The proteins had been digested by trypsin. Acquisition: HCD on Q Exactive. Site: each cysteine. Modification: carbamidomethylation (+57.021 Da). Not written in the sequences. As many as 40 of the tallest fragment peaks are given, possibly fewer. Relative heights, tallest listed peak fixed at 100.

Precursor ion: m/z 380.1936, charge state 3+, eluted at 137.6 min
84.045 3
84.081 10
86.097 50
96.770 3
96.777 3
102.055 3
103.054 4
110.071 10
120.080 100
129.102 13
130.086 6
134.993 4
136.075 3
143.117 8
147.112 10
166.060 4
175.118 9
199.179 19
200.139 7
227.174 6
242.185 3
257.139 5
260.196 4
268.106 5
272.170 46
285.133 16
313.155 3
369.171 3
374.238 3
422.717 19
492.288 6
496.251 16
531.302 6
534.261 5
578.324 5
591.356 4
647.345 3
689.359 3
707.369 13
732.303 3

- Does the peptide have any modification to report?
  The answer is no.

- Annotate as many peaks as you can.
  - 84.045: imm E-H2O
- 84.081: imm K-NH3
- 86.097: imm L/I
- 102.055: imm E
- 110.071: imm H
- 120.080: imm F
- 129.102: y1-H2O
- 130.086: y1-NH3
- 147.112: y1
- 242.185: y2-H2O
- 257.139: int(FH-CO)
- 260.196: y2
- 285.133: int(FH)
- 374.238: y3
- 422.717: y7++
- 496.251: y8++
- 578.324: y5
- 689.359: y6-H2O
- 707.369: y6

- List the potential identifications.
  FFHEGFNLK (0.99)